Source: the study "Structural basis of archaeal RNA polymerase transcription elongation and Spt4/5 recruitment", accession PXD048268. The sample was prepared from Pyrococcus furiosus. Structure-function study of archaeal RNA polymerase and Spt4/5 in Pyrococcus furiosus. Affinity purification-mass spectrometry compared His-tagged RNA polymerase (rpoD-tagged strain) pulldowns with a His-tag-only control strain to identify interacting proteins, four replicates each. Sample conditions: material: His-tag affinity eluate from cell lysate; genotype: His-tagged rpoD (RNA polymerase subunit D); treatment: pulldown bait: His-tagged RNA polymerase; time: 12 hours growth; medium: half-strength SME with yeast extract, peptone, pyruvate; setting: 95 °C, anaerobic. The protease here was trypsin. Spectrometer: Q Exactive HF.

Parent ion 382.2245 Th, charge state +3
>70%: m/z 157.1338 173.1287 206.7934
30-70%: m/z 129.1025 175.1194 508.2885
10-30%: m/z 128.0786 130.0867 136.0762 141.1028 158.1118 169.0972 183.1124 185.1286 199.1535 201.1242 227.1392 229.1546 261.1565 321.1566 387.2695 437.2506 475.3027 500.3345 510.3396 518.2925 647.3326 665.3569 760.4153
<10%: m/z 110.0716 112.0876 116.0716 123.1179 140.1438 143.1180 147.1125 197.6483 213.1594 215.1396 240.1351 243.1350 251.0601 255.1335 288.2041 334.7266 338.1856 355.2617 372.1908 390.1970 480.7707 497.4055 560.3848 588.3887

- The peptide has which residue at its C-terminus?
  That is lysine (K).

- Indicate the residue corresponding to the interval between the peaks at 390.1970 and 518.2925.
  Between the peaks lies a gap of 128.0955, matching lysine (K), for which the residue mass is 128.0950.

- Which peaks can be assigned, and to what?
  147.1125 y_1
261.1565 y_2
390.1970 y_3
518.2925 y_4
647.3326 y_5
760.4153 y_6
437.2506 y_7(2+)
480.7707 y_8(2+)
185.1286 b_2
129.1025 y_1-H2O
130.0867 y_1-NH3
372.1908 y_3-H2O
157.1338 a_2

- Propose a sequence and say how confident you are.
  AISLIEKENK
Match probability: 0.99
Other candidates: none

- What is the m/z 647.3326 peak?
  That's y_5 at m/z 647.3326, in other words the last 5 residues (EKENK), charge 1+.

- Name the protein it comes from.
  Large ribosomal subunit protein uL23 (rpl23, Q8U000), residues 16 to 25.

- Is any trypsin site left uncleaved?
  1 in total, after K7.

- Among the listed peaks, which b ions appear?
  b2.